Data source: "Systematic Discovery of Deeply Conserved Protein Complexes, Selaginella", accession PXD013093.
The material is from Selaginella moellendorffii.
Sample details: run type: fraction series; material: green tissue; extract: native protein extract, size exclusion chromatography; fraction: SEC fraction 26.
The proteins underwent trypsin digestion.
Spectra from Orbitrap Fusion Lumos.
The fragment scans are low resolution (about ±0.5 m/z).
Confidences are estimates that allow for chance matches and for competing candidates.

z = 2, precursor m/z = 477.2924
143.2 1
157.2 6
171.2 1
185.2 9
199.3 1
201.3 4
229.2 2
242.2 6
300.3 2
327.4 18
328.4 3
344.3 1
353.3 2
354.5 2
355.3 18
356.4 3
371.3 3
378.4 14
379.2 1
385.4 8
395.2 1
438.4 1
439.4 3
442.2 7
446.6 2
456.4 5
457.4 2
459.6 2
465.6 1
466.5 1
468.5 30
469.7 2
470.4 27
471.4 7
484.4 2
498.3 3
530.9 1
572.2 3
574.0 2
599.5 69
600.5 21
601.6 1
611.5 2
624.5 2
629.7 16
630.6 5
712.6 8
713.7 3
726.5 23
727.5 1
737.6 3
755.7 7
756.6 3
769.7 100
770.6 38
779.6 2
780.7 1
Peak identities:
  185.2 b2+
  242.2 b3+
  327.4 a4+
  355.3 b4+ or y3-H2O+
  385.4 y7++
  456.4 a5+
  468.5 prec-H2O++
  470.4 y4+
  471.4 y4+ isotope
  484.4 b5+
  599.5 y5+
  600.5 y5+ isotope
  712.6 y6+
  713.7 y6+ isotope
  769.7 y7+
  770.6 y7+ isotope
  779.6 b8+
  780.7 b8+ isotope
Interpretation: ALGIEPVVR
Assignment confidence: very high, 99%
Precursor error: -0.3 ppm
Bond coverage: 5 of 8
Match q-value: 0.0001
Precursor neutral mass: 952.570 Da
Order not shown by the fragments: A1-L2, P6-V8